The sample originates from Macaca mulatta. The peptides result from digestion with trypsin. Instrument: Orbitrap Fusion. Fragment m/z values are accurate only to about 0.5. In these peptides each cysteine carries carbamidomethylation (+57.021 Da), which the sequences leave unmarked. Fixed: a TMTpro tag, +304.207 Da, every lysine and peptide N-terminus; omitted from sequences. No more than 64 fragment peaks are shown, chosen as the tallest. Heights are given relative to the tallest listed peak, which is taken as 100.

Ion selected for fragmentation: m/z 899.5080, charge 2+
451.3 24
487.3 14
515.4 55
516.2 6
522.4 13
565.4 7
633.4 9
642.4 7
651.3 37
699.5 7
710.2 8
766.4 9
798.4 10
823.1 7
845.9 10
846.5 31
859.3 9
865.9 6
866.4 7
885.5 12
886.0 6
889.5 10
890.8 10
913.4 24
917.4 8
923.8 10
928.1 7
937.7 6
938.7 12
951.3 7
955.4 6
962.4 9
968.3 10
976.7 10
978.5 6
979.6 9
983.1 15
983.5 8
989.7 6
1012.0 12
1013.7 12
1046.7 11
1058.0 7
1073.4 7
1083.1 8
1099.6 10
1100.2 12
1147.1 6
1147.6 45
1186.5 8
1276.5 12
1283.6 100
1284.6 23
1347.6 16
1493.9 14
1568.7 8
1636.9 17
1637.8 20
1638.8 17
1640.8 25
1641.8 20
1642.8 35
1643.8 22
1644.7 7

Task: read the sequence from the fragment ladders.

Precursor (2+) at m/z 899.5080: neutral mass 1797.001 Da.

y series (read from the C-terminus; start 19.018, water plus a proton):
y1 451.3: +432.3 = K(+304.21)
y2 522.4: +71.1 = A
y3 651.3: +128.9 = E
y4 766.4: +115.1 = D
y5 913.4: +147.0 = F
y6 1099.6: +186.2 = W
y7 1186.5: +86.9 = S
y8 1283.6: +97.1 = P
The last y ion falls 514.4 short of MH+, which corresponds to a gap (could be L/I + P, after taking off the terminal +304.21, in either order)

b-ion series, N-terminus onward, starting at 1.007 (a proton):
b2 515.4: +514.4 = a gap (could be L/I + P, after taking off the terminal +304.21, in either order)
b4 699.5: +184.1 = a gap (could be A + L/I, or P + S, in either order)
b5 885.5: +186.0 = W
b7 1147.6: +262.1 = a gap (could be D + F, or D + M(+15.99), or M + M, or V + Y, in either order)
b8 1276.5: +128.9 = E
b9 1347.6: +71.1 = A
From the last b ion up to MH+ less water: 432.4 = K(+304.21)

Combined: <gap 514.4>PSWFDEAK. These steps give only the mass of each gap.

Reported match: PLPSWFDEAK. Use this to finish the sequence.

Gap 514.4 -> (+304.21)-PL (514.344)
The whole peptide comes to 1796.996 Da, against 1797.001 measured.

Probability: 99%
Fragment annotation: y1 at 451.3, a2 at 487.3, b2 at 515.4, b2 iso1 at 516.2, y2 at 522.4, y3-H2O or y8-H2O(2+) at 633.4, y8(2+) at 642.4, y3 at 651.3, b4 at 699.5, y4 at 766.4, b5 at 885.5, y5 at 913.4, y6 at 1099.6, b7 at 1147.6, y7 at 1186.5, b8 at 1276.5, y8 at 1283.6, y8 iso1 at 1284.6, b9 at 1347.6